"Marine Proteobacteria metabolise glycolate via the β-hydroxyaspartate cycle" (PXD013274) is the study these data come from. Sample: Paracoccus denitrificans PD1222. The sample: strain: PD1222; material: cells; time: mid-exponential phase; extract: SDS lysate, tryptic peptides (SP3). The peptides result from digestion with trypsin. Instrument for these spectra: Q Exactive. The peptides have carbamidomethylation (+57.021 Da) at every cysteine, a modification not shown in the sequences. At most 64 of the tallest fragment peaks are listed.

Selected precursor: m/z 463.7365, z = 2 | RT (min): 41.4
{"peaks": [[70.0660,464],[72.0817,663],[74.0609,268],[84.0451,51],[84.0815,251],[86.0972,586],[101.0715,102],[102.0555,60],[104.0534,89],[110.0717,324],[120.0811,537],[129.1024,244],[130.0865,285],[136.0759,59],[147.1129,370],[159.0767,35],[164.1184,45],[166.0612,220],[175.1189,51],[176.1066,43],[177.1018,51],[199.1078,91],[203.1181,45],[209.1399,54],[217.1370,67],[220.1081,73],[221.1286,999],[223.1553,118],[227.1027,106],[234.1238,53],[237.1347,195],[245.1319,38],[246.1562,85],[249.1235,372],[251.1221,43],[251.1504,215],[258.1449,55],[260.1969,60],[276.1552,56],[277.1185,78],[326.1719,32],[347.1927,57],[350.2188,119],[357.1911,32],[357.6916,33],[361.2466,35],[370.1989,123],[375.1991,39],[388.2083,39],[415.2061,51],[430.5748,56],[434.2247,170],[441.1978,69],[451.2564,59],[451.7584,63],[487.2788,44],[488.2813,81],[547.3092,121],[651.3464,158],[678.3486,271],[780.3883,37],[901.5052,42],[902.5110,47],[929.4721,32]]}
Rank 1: TFMISAEK
Probability: 99%
PTMs: none | Calculated monoisotopic mass: 925.4579 Da | Precursor mass error: +0.6 ppm | Explained intensity: 53% | Bonds covered: 6 of 7 | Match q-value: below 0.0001 | Protein's organism: Paracoccus denitrificans | Measured neutral mass: 925.458 Da | Residues whose order the peaks leave open: T1-F2
Assignments:
74.0609  a1
84.0451  imm E-18
84.0815  imm K-17
86.0972  imm L/I
102.0555  imm E
104.0534  imm M
120.0811  imm F
129.1024  y1-18
130.0865  y1-17
147.1129  y1
159.0767  internal SA
217.1370  internal MI-28
221.1286  a2
245.1319  internal MI
249.1235  b2
258.1449  y2-18
276.1552  y2
347.1927  y3
434.2247  y4
547.3092  y5
678.3486  y6